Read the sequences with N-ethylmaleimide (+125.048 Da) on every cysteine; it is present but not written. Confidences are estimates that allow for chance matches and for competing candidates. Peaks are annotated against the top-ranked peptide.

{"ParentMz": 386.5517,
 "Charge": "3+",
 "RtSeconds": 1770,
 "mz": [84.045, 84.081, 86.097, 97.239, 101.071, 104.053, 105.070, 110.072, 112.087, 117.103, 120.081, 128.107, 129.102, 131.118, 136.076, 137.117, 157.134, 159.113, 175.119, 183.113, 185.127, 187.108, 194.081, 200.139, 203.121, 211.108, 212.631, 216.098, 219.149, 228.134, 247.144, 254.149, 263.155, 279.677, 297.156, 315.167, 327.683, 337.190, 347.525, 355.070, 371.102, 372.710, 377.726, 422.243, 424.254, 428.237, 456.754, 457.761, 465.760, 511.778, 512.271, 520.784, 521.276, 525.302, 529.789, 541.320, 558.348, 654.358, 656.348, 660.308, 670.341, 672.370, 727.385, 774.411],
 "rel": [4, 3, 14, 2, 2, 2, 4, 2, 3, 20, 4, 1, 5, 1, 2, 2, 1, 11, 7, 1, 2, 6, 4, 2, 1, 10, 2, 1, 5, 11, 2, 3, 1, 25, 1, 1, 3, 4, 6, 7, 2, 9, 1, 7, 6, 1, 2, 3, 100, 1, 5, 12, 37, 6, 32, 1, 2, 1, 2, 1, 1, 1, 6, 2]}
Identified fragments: y1 at 175.119; y4 at 558.348; y4++ at 279.677; y5++ at 337.190; y6++ at 372.710; y7++ at 422.243; y8++ at 465.760; y9++ at 529.789; b2 at 228.134; b3 at 315.167; y3-NH3 at 428.237; y4-NH3 at 541.320; y5-NH3 at 656.348; y6-NH3 at 727.385; y8-H2O++ at 456.754; y9-H2O++ at 520.784; y9-NH3++ at 521.276; b2-NH3 at 211.108; b3-H2O at 297.156; a2 at 200.139; int(SV-CO) at 159.113; int(SV) at 187.108; int(QS) at 216.098; imm. Q-NH3 at 84.045; imm. L/I at 86.097; imm. Q at 101.071; imm. R-NH3 at 112.087
Best candidate: VQSVADLNRR, probability 99%
Modified residues: none | Calculated monoisotopic mass: 1156.6313 Da | Precursor mass error: +1.7 ppm | Matched intensity: 73% | Protein: Zinc finger protein ZPR1 (Zpr1, Q9W379) | Taxon: Drosophila melanogaster | Neutral mass: 1156.633 Da | Residues whose order the peaks leave open: L7-R9

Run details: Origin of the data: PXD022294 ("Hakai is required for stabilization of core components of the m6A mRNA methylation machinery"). Material from Drosophila melanogaster was analysed. Recorded for this sample: strain: S2R+; material: cells; silac mix: Hakai knockdown (heavy) vs lacZ control knockdown (light), forward. Digest: trypsin. How were the spectra acquired? On Q Exactive Plus, using HCD.